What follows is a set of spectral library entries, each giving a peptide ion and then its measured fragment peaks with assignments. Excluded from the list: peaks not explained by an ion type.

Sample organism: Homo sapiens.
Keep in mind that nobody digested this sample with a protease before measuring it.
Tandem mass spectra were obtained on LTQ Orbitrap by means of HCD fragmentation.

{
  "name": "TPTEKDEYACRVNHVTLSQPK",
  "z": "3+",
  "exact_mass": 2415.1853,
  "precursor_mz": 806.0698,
  "peakList": [[110.071,0.05,"immonium H"],[129.102,0.30,"y1-H2O"],[147.112,0.15,"y1"],[171.112,0.29,"a2"],[181.097,0.06,"b2-H2O"],[199.107,0.21,"b2"],[226.154,0.23,"y2-H2O"],[244.165,1.00,"y2"],[282.144,0.08,"b3-H2O"],[300.154,0.06,"b3"],[354.212,0.08,"y3-H2O"],[355.196,0.13,"y3-NH3"],[411.186,0.07,"b4-H2O"],[429.197,0.08,"b4"],[459.255,0.10,"y4"],[673.386,0.13,"y6"],[772.383,0.15,"y20+++"],[800.064,0.07,"precursor-H2O+++"],[800.398,0.16,"precursor-NH3+++"],[808.421,0.08,"y14++"],[822.875,0.11,"b14++"],[872.409,0.10,"b15++"],[922.933,0.05,"b16++"],[930.456,0.18,"y16++"],[979.470,0.06,"b17++"],[994.503,0.13,"y17++"],[1013.986,0.06,"b18-H2O++"],[1022.993,0.06,"b18++"],[1059.025,0.09,"y18++"],[1078.515,0.05,"b19-NH3++"],[1109.547,0.12,"y19++"]]
}
Confidence in the match: 99%